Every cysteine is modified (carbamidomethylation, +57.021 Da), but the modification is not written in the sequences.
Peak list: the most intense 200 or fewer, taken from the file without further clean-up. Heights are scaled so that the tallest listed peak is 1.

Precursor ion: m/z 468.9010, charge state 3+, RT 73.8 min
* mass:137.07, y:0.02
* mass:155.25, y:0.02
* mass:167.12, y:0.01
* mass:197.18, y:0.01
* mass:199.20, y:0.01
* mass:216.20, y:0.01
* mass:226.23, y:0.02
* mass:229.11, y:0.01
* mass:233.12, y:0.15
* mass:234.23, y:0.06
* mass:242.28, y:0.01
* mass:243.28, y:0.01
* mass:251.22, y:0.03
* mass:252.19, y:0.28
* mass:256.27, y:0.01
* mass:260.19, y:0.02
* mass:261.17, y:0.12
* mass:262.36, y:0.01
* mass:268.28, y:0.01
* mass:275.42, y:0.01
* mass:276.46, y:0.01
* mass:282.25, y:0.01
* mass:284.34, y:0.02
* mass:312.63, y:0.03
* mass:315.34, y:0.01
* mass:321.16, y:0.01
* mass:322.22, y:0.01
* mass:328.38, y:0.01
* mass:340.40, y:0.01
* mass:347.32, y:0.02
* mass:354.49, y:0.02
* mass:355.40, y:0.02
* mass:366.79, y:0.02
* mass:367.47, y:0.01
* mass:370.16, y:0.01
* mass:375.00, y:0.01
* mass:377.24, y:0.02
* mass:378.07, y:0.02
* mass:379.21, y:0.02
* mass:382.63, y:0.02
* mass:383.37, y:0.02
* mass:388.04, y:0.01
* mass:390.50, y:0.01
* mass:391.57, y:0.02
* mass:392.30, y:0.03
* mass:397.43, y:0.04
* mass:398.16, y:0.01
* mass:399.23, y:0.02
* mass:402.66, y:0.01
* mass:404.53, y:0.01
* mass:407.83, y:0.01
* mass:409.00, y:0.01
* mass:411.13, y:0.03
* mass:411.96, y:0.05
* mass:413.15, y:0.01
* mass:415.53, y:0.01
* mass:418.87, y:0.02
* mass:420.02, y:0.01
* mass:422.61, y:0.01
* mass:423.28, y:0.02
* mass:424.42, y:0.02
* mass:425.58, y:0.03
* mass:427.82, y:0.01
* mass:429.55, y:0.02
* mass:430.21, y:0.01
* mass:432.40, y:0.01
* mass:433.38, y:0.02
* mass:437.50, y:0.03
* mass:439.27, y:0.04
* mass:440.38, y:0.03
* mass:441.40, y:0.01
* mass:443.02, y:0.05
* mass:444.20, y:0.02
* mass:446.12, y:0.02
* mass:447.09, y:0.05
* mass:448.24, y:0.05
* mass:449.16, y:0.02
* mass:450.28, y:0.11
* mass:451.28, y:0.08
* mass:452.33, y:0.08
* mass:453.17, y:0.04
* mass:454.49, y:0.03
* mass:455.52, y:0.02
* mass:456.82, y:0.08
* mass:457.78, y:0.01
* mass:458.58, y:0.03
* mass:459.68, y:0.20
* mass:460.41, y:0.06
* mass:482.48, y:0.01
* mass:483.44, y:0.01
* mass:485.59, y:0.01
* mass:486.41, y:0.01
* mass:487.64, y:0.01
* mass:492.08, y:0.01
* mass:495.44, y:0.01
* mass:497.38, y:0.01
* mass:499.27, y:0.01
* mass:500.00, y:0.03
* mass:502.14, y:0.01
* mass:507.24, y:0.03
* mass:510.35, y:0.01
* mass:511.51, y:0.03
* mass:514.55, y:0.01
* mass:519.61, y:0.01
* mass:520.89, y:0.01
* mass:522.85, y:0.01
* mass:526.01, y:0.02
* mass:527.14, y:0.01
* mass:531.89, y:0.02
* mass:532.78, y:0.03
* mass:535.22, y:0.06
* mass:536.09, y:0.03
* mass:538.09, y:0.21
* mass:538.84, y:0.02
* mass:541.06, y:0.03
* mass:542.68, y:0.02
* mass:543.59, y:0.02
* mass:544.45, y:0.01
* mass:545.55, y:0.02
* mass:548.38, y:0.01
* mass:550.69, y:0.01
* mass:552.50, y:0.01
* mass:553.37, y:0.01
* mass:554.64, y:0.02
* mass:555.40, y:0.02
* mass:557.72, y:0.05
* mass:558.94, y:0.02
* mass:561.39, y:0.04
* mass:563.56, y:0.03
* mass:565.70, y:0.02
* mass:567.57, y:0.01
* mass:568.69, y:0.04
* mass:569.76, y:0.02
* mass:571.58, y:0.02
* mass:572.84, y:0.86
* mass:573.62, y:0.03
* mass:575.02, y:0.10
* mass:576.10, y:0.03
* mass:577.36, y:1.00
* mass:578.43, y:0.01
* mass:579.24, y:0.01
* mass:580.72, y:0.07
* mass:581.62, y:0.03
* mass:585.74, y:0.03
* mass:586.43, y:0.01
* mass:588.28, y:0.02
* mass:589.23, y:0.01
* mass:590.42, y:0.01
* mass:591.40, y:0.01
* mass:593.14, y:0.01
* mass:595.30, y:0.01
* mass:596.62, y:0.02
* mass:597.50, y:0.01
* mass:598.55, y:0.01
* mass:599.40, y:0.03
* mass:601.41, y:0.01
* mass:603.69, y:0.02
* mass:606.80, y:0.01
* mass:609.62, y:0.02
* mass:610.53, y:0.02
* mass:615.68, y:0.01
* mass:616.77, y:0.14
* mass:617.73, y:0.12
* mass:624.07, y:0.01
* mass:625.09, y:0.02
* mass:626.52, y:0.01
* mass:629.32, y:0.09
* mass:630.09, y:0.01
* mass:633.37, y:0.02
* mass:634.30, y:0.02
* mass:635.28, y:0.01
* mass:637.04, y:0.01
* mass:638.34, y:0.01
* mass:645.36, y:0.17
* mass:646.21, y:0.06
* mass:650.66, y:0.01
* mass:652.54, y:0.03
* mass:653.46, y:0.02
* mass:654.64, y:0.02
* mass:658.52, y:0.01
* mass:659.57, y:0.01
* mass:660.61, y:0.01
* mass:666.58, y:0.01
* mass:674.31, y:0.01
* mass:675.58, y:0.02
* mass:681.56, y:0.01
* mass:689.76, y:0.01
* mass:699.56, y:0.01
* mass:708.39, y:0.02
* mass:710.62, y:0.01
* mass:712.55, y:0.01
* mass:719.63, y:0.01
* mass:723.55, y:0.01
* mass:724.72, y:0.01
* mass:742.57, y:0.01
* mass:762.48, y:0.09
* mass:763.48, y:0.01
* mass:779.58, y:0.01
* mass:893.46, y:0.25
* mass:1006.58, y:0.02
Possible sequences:
1) FLMYAHFQDPK[Label:13C(6)15N(2)] 0.99
Modifications: a heavy SILAC label on K11
Calculated mass: 1403.6787 Da
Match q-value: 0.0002
Source protein: Glycosyl transferase, group 1 family protein (NWMN_0527, A0A0H3KB58)
Location: 108-118
Protein's organism: Staphylococcus aureus
Residues the ladder does not order: Y4-D9, P10-K11
Peak labels: 233.12: a2, 252.19: y2, 261.17: b2, 392.30: b3, 507.24: y8 2+, 572.84: y9 2+, 577.36: b9 2+, 616.77: b10-H2O 2+, 629.32: y10 2+

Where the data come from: The sample analysed here came from Staphylococcus aureus subsp. aureus str. Newman. Proteins were digested with trypsin. Fragmented using CID. Fragment m/z values are accurate only to about 0.5.